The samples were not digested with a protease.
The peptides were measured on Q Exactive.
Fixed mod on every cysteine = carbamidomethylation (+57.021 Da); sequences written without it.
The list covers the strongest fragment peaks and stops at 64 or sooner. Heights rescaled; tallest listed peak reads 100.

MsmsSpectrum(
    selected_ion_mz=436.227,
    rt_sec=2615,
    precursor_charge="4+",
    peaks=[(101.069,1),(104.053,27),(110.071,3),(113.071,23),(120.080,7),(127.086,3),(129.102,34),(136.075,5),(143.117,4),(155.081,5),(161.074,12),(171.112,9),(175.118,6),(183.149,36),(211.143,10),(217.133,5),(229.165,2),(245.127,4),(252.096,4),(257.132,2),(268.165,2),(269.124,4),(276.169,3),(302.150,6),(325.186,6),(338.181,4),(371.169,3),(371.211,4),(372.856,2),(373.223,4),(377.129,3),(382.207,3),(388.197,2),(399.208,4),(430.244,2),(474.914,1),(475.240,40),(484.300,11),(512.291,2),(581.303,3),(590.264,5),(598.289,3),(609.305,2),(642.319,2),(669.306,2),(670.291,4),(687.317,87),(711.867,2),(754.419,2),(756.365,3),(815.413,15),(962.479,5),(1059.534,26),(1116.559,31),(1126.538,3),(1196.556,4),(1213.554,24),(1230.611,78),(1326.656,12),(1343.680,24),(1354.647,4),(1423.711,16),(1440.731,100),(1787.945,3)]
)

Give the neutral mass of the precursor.
The neutral mass is 1740.879 Da, from (m/z − 1.00728) × 4.

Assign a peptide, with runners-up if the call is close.
LGMPINGPFKPDHYR - 99%

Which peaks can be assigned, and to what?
{"y(1)": 175.118, "y(2)": 338.181, "y(3)": 475.240, "y(4)": 590.264, "y(5)": 687.317, "y(6)": 815.413, "y(7)": 962.479, "y(8)": 1059.534, "y(9)": 1116.559, "y(9)+++": 372.856, "y(11)": 1343.680, "y(12)": 1440.731, "b(2)": 171.112, "b(3)": 302.150, "b(4)": 399.208, "b(5)": 512.291, "y(5)-H2O": 669.306, "y(5)-NH3": 670.291, "y(11)-NH3": 1326.656, "y(12)-NH3": 1423.711, "y(12)-H2O++": 711.867, "b(6)-NH3": 609.305, "a(2)": 143.117, "a(4)": 371.211, "GP-CO internal": 127.086, "GP internal": 155.081, "PI-CO internal": 183.149, "PI internal": 211.143, "PF-CO internal": 217.133, "PF internal": 245.127, "NGP internal": 269.124, "FK internal": 276.169, "PIN internal": 325.186, "PFK internal": 373.223, "PING internal": 382.207, "GPFK internal": 430.244, "immonium M": 104.053, "immonium H": 110.071, "immonium F": 120.080, "immonium Y": 136.075}

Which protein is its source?
Adenosylhomocysteinase (Ahcy, P50247), residues 417 to 431 (other genes whose proteins hold it: 2).

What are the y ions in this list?
y1, y2, y3, y4, y5, y6, y7, y8, y9, y11 and y12.

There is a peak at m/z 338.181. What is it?
The ion observed at m/z 338.181 is y(2). It represents the last 2 residues (YR), charge 1+.